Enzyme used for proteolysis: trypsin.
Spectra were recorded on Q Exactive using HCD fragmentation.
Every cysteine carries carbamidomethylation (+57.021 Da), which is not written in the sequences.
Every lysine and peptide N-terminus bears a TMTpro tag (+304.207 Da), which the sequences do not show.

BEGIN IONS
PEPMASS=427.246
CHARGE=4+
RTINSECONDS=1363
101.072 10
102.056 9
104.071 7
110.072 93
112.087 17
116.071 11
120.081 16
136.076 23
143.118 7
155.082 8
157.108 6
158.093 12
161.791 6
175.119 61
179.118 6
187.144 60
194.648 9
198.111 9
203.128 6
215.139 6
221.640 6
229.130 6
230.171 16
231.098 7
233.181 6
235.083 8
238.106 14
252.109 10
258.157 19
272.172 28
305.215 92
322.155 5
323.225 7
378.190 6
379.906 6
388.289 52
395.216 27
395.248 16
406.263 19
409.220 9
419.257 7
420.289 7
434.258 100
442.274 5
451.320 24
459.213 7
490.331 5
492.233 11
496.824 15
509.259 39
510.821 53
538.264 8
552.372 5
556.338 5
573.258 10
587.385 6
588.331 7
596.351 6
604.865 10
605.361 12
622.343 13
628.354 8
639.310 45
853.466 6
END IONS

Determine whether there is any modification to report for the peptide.
Yes, modified as follows: oxidation on M8.

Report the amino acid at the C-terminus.
Arginine (R)

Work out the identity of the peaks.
{"175.119": "y1", "322.155": "y2", "459.213": "y3", "573.258": "y4", "434.258": "b1", "588.331": "b3", "510.821": "b4²⁺", "157.108": "y1-H2O", "158.093": "y1-NH3", "258.157": "y2-CH4SO", "395.216": "y3-CH4SO", "509.259": "y4-CH4SO", "622.343": "y5-CH4SO", "628.354": "y8-NH3²⁺", "406.263": "a1", "587.385": "internal PGK", "102.056": "imm(E)", "110.072": "imm(H)", "112.087": "imm(R-NH3)", "305.215": "whole tag"}

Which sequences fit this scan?
EPGKINHM[Oxidation]R [near certain]

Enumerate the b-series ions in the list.
b1, b3 and b4.